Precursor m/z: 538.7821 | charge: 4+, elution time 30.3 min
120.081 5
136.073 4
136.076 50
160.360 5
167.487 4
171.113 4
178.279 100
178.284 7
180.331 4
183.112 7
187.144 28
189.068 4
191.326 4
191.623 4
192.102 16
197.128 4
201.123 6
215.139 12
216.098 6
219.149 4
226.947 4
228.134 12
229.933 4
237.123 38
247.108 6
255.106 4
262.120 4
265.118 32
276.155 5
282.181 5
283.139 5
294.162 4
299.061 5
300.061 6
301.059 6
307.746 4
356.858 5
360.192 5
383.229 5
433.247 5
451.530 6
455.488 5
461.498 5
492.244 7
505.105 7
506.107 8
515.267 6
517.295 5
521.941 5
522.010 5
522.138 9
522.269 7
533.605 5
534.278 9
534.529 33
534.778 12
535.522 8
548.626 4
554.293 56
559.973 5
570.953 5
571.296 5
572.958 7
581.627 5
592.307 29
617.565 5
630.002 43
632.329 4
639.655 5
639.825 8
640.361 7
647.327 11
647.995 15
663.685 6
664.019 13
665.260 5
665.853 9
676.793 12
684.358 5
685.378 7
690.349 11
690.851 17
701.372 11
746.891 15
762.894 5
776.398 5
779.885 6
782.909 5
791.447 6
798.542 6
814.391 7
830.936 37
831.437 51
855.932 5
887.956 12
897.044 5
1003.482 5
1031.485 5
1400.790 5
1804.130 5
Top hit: YTINPAITHGLSHEVGSVEK (confidence 0.99)
Monoisotopic mass: 2151.0960 Da; Precursor error: +1.5 ppm; Explained intensity: 48%; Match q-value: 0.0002; Protein match: Urease subunit alpha (ureC, P77837); Position in protein: 409-428; Taxon: Bacillus subtilis; Measured neutral mass: 2151.099 Da
Fragment ions: 276.155 y2 | 571.296 y11(2+) | 639.825 y12(2+) | 690.349 y13(2+) | 746.891 y14(2+) | 521.941 y15(3+) | 830.936 y16(2+) | 554.293 y16(3+) | 887.956 y17(2+) | 592.307 y17(3+) | 630.002 y18(3+) | 663.685 y19(3+) | 265.118 b2 | 492.244 b4 | 534.778 b10(2+) | 247.108 b2-18 | 360.192 b3-18 | 237.123 a2 | 534.278 p-18(4+) | 534.529 p-17(4+) | 282.181 internal-PAI | 283.139 internal-NPA | 383.229 internal-PAIT | 136.076 Y immonium | 664.019 y19(3+) iso1 | 690.851 y13(2+) iso1 | 831.437 y16(2+) iso1

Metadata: organism=Bacillus subtilis subsp. subtilis str. 168. Sample conditions: strain: 168; material: cells, soluble proteome; treatment: in-cell crosslinking with DSSO; extract: crosslinked peptides enriched by cation exchange and size exclusion chromatography. The sample was digested using trypsin. Source instrument: Orbitrap Fusion Lumos.